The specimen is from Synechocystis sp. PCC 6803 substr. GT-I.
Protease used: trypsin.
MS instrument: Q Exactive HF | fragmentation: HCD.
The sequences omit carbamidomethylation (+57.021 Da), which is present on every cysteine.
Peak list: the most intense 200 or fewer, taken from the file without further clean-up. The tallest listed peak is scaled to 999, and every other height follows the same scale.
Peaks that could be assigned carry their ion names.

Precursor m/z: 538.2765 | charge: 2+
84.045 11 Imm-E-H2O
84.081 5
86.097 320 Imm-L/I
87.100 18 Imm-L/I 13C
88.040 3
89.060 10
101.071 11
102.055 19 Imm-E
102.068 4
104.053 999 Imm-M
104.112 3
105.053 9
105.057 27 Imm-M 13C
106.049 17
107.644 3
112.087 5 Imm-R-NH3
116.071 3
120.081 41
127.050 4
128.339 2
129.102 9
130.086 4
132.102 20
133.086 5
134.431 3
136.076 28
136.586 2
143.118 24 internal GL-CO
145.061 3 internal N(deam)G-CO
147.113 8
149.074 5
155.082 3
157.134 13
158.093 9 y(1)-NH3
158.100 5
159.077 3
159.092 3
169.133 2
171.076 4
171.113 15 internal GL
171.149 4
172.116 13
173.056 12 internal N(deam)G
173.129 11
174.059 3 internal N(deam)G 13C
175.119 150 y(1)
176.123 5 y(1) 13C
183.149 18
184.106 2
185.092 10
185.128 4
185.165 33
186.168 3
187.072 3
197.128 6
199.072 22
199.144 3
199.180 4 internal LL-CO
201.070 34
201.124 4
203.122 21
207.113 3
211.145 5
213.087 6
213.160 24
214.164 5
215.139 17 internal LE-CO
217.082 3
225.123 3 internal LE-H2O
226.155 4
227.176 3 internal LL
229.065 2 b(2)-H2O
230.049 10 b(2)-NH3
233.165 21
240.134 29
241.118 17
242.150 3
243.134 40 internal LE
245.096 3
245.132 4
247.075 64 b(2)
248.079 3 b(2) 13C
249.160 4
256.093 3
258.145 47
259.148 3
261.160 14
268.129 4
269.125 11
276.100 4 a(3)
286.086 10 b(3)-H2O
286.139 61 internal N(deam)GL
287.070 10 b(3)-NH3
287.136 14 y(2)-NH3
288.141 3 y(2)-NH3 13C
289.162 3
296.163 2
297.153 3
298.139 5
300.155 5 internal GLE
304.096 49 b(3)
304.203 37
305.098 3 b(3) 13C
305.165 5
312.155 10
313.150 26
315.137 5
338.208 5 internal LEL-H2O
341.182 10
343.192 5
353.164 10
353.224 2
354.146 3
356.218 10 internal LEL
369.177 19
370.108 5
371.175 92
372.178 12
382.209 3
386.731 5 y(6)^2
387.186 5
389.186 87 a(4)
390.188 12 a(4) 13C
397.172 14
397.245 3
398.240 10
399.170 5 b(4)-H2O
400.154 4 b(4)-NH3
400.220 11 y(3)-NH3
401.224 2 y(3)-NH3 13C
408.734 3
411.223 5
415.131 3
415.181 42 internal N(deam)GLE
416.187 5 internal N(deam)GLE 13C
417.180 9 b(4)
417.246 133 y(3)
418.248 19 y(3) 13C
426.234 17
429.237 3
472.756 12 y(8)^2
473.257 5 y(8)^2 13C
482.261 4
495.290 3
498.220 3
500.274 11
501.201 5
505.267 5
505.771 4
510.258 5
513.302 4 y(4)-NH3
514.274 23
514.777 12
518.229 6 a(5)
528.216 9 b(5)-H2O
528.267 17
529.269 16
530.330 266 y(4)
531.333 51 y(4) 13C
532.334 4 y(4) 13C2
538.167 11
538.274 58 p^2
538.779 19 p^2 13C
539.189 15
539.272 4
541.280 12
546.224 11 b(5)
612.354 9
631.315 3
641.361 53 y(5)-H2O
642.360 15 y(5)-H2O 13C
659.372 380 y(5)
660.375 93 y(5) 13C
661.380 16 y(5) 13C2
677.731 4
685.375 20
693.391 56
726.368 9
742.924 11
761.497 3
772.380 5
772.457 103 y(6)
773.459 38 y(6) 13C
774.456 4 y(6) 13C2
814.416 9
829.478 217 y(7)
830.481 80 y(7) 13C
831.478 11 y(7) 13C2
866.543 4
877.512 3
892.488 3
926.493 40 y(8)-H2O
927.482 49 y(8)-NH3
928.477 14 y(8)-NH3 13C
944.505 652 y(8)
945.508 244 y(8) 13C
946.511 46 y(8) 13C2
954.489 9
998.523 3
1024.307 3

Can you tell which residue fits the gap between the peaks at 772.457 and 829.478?
A residue mass of 57.021, that of glycine (G), matches the observed gap of 57.021.

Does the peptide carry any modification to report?
Yes. To be listed: deamidation on N2.

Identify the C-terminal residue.
Arginine [R].

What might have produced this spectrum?
MN(deam)GLELLER
Confidence: near certain, 99%

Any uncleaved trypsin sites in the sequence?
None.

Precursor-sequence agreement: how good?
Computed m/z 538.2762, giving +0.5 ppm error.

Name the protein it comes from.
histidine kinase (slr0322, Q55527), residues 1019 to 1027.

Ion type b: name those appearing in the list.
b2, b3, b4 and b5.